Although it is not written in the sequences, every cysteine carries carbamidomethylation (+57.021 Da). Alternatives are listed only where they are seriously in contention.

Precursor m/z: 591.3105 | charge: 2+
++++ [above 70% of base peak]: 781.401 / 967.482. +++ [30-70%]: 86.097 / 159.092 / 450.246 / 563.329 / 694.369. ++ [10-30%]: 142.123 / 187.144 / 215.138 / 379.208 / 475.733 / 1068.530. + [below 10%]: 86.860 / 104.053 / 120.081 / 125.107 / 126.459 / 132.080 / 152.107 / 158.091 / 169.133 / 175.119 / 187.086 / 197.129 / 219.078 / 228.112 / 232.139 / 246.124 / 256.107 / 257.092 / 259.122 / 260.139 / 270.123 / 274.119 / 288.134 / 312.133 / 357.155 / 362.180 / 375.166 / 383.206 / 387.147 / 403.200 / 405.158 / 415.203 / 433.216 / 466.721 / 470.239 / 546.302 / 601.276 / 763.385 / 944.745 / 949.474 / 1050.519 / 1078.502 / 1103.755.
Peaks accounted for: [(175.119, "y1+ +R"), (232.139, "y2+ +G"), (379.208, "y3+ +F"), (450.246, "y4+ +A"), (563.329, "y5+ +L"), (694.369, "y6+ +M"), (781.401, "y7+ +S"), (967.482, "y8+ +W"), (1068.530, "y9+ +T"), (215.138, "b2+ +LT"), (158.091, "y1-NH3+"), (362.180, "y3-NH3+"), (433.216, "y4-NH3+"), (546.302, "y5-NH3+"), (763.385, "y7-H2O+"), (949.474, "y8-H2O+"), (475.733, "y8-NH3++"), (1050.519, "y9-H2O+"), (197.129, "b2-H2O+"), (383.206, "b3-H2O+"), (470.239, "b4-H2O+"), (601.276, "b5-H2O+"), (187.144, "a2+"), (219.078, "internal-SM"), (246.124, "internal-WS-CO"), (256.107, "internal-WS-H2O"), (260.139, "internal-TW-CO"), (270.123, "internal-TW-H2O"), (274.119, "internal-WS"), (288.134, "internal-TW"), (357.155, "internal-TWS-H2O"), (375.166, "internal-TWS"), (387.147, "internal-WSM-H2O"), (403.200, "internal-SMLA"), (405.158, "internal-WSM"), (86.097, "Imm-L/I"), (104.053, "Imm-M"), (120.081, "Imm-F"), (159.092, "Imm-W")]
Candidates, best first:
- LTWSMLAFGR: 99%
Mods: none
Monoisotopic mass: 1180.6063 Da
Precursor mass error: +0.1 ppm
Share of listed intensity explained: 90%
Protein's organism: Sordaria macrospora
Precursor neutral mass: 1180.606 Da

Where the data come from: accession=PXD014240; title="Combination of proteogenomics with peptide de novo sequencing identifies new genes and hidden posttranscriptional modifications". This one is from Sordaria macrospora. Protein cleavage by trypsin.